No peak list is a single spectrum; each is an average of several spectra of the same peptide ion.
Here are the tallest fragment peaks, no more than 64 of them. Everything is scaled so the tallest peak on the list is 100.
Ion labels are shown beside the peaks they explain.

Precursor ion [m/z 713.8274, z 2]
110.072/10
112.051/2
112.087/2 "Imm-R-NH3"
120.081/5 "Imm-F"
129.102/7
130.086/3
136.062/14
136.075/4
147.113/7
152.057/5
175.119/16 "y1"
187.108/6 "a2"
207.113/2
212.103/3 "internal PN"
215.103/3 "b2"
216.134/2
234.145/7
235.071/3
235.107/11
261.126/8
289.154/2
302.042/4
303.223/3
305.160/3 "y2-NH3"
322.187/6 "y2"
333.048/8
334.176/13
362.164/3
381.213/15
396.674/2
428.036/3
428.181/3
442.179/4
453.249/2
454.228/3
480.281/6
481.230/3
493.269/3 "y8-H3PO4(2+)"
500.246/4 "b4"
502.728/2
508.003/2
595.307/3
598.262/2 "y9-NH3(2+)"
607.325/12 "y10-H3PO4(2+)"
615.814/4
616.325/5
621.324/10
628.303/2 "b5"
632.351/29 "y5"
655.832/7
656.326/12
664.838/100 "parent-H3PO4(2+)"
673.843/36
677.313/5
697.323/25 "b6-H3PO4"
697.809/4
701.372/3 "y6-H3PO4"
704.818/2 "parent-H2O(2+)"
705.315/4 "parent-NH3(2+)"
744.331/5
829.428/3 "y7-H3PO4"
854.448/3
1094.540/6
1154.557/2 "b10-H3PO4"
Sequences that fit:
* DVERQS(+79.97)PNVFR (very strong, 99%)
Modifications: phosphorylation on S6; Chemical formula: C57H92N19O22P; Bond coverage: 6 of 10; Source protein: Tryptophan synthase beta chain (trpB, P0A879); Organism: Escherichia coli

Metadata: Biological source: Escherichia coli. The peptide ions were fragmented by HCD.